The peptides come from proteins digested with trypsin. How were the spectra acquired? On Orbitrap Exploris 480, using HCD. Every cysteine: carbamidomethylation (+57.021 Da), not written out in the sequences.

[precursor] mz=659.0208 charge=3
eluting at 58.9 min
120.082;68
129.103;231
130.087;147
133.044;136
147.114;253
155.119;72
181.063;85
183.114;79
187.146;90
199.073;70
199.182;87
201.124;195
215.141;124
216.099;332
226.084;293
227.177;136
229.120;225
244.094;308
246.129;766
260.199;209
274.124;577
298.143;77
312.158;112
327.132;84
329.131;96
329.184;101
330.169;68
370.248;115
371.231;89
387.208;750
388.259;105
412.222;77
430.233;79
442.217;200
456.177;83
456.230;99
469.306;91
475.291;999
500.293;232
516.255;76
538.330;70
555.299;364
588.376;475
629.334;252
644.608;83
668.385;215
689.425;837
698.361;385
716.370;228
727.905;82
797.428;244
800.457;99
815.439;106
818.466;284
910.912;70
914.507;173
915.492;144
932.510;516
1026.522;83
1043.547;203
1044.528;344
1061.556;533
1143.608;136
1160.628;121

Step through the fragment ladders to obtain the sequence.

Taking the precursor at m/z 659.0208 with its charge of 3+, we get a neutral mass of 1974.041 Da.

In the y series, reading runs from the C-terminus and begins at water plus a proton (19.018):
y1 147.114: +128.096 = K
y2 260.199: +113.085 = L/I
y3 388.259: +128.060 = Q
y4 475.291: +87.032 = S
y5 588.376: +113.085 = L/I
y6 689.425: +101.049 = T
y7 818.466: +129.041 = E
y8 932.510: +114.044 = N
y9 1061.556: +129.046 = E
y10 1160.628: +99.072 = V
From the final y ion to the whole peptide (MH+): 814.42 = an unresolved gap

b series (read from the N-terminus; start 1.007, a proton):
b2 274.124: +273.117 = possibly C(+57.02) + L/I, or S + W
b3 387.208: +113.084 = L/I
b4 500.293: +113.085 = L/I
b5 629.334: +129.041 = E
b6 716.370: +87.036 = S
b7 815.439: +99.069 = V
b8 914.507: +99.068 = V
b9 1043.547: +129.040 = E

Reading, N- to C-terminus: [273.117 Da]LLESVVENETLSQLK (unresolved stretches are given as masses). Mass does not tell L from I, so L stands for either.

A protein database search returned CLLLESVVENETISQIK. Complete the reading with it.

Gap 273.117 -> C[+57.0215]L (273.115)
The whole peptide comes to 1974.034 Da, against 1974.041 measured.

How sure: 99%
Annotated peaks:
  147.114 y1
  260.199 y2
  388.259 y3
  475.291 y4
  588.376 y5
  689.425 y6
  818.466 y7
  932.510 y8
  1061.556 y9
  1160.628 y10
  274.124 b2
  387.208 b3
  500.293 b4
  629.334 b5
  716.370 b6
  815.439 b7
  914.507 b8
  1043.547 b9
  129.103 y1-H2O
  130.087 y1-NH3
  370.248 y3-H2O
  371.231 y3-NH3
  800.457 y7-H2O
  915.492 y8-NH3
  1044.528 y9-NH3
  698.361 b6-H2O
  797.428 b7-H2O
  133.044 a1
  246.129 a2
  183.114 int. IS-H2O
  187.146 int. TI-CO
  199.182 int. LL-CO
  201.124 int. IS
  215.141 int. TI
  216.099 int. SQ
  226.084 int. EN-H2O
  227.177 int. LL
  229.120 int. VE
  244.094 int. EN
  312.158 int. LES-H2O
  329.184 int. ISQ
  330.169 int. LES
  430.233 int. TISQ
  469.306 int. LLLE